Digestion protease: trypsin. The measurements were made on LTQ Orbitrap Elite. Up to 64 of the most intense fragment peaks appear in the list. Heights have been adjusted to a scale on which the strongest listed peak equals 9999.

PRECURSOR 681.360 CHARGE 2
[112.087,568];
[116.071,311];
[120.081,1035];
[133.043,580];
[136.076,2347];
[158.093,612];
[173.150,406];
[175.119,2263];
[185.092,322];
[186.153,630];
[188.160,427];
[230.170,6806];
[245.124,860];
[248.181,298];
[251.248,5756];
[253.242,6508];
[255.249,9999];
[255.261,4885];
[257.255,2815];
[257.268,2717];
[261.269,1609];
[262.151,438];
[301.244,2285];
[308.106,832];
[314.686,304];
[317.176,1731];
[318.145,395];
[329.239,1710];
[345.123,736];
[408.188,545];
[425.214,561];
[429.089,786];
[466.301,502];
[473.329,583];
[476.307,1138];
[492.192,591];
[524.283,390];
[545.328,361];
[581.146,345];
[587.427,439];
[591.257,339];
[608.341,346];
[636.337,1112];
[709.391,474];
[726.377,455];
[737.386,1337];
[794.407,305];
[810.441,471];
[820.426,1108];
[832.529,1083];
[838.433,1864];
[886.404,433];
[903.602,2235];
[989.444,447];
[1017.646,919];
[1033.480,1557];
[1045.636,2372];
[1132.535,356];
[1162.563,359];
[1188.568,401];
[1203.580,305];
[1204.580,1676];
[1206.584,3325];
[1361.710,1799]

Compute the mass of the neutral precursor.
The expression (m/z − 1.00728) × 2 evaluates to 1360.705 Da.

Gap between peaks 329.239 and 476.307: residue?
They sit 147.068 apart, and that matches phenylalanine (F) (residue mass 147.068).

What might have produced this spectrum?
(tmt)-VFC(cam)TTVYSR
Reliability: 99%

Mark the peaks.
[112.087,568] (imm(R-NH3));
[116.071,311] (?);
[120.081,1035] (imm(F));
[133.043,580] (imm(C(cam)));
[136.076,2347] (imm(Y));
[158.093,612] (y1-NH3);
[173.150,406] (?);
[175.119,2263] (y1);
[185.092,322] (?);
[186.153,630] (?);
[188.160,427] (?);
[230.170,6806] (cleaved tag);
[245.124,860] (y2-NH3);
[248.181,298] (?);
[251.248,5756] (?);
[253.242,6508] (?);
[255.249,9999] (?);
[255.261,4885] (?);
[257.255,2815] (?);
[257.268,2717] (?);
[261.269,1609] (?);
[262.151,438] (y2);
[301.244,2285] (a1);
[308.106,832] (?);
[314.686,304] (?);
[317.176,1731] (?);
[318.145,395] (?);
[329.239,1710] (b1);
[345.123,736] (?);
[408.188,545] (y3-NH3);
[425.214,561] (y3);
[429.089,786] (?);
[466.301,502] (?);
[473.329,583] (?);
[476.307,1138] (b2);
[492.192,591] (?);
[524.283,390] (y4);
[545.328,361] (?);
[581.146,345] (?);
[587.427,439] (?);
[591.257,339] (?);
[608.341,346] (a3);
[636.337,1112] (b3);
[709.391,474] (a4);
[726.377,455] (y6);
[737.386,1337] (b4);
[794.407,305] (?);
[810.441,471] (a5);
[820.426,1108] (b5-H2O);
[832.529,1083] (?);
[838.433,1864] (b5);
[886.404,433] (y7);
[903.602,2235] (?);
[989.444,447] (?);
[1017.646,919] (?);
[1033.480,1557] (y8);
[1045.636,2372] (?);
[1132.535,356] (?);
[1162.563,359] (?);
[1188.568,401] (?);
[1203.580,305] (?);
[1204.580,1676] (?);
[1206.584,3325] (?);
[1361.710,1799] (parent)

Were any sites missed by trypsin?
Zero.